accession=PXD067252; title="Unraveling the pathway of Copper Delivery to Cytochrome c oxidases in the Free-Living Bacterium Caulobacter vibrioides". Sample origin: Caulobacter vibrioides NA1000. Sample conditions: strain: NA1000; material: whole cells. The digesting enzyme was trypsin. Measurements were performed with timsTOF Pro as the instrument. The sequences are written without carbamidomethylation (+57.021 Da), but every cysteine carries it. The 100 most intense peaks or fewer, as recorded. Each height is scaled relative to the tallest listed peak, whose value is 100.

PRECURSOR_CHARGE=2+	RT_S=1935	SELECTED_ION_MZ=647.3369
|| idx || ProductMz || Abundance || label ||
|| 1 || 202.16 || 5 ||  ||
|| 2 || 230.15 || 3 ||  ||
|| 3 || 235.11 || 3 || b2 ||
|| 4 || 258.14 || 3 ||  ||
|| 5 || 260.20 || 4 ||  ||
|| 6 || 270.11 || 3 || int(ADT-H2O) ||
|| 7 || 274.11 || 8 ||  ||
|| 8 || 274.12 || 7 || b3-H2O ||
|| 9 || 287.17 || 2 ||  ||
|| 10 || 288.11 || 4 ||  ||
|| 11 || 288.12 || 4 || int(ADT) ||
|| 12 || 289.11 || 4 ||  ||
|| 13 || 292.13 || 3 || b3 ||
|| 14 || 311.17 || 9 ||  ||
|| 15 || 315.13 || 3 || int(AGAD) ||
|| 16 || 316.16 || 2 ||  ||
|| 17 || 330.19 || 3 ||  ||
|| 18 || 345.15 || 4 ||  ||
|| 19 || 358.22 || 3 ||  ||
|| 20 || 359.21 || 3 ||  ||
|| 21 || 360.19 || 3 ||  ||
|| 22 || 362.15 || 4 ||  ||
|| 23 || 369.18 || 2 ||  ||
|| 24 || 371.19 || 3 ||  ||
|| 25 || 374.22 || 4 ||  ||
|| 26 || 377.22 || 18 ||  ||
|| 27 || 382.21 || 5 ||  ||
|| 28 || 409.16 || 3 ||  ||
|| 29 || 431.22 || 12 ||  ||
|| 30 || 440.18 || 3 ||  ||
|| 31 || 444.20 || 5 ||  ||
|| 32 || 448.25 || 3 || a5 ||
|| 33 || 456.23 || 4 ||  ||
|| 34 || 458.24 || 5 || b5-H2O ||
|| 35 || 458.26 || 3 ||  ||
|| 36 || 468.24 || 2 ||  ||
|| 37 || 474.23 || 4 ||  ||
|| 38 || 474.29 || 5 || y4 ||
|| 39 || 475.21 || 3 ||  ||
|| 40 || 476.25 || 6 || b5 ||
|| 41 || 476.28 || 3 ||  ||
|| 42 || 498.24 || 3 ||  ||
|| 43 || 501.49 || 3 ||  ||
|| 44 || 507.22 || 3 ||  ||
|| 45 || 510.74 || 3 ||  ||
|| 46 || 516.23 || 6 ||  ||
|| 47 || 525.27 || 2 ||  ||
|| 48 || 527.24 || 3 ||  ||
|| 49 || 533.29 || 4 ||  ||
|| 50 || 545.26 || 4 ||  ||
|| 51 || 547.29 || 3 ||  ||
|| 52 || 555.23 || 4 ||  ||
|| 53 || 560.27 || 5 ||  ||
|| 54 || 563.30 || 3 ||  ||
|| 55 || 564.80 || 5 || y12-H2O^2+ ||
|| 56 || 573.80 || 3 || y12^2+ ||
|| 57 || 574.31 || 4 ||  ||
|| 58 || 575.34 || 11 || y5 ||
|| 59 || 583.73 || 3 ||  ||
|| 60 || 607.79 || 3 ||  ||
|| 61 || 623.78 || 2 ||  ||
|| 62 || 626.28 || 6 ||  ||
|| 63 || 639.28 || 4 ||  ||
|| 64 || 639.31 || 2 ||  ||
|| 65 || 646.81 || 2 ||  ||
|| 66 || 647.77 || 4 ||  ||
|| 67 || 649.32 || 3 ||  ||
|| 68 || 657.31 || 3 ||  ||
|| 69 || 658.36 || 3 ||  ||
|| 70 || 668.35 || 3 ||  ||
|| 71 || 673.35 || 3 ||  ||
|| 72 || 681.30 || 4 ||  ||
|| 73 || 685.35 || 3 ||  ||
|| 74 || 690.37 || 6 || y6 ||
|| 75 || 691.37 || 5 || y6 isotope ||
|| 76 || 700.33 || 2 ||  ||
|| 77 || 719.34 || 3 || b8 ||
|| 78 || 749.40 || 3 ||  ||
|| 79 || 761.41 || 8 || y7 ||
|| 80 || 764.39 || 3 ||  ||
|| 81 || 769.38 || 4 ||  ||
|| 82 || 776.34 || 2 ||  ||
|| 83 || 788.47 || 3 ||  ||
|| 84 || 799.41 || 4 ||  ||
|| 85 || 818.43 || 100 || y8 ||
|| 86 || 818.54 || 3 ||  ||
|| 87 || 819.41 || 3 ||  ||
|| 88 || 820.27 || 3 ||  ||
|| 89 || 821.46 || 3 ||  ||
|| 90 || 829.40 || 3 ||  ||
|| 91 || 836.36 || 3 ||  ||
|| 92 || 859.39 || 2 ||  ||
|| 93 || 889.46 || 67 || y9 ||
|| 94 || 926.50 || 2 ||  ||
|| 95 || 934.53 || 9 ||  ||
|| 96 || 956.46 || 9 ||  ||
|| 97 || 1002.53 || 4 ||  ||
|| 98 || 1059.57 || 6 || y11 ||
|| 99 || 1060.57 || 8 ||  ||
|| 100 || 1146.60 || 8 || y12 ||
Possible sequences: {"FSGLAGADTVEVK": "99%"}
Modifications: none; Formula: C57H92N14O20; Calculated monoisotopic mass: 1292.6612 Da; Error: -1.5 ppm; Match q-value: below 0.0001; Protein: SOUL domain heme-binding protein (CCNA_02632, A0A0H3C9K4); Protein positions: 152-164; Measured neutral mass: 1292.659 Da; Stretches of unproven order: V10-K13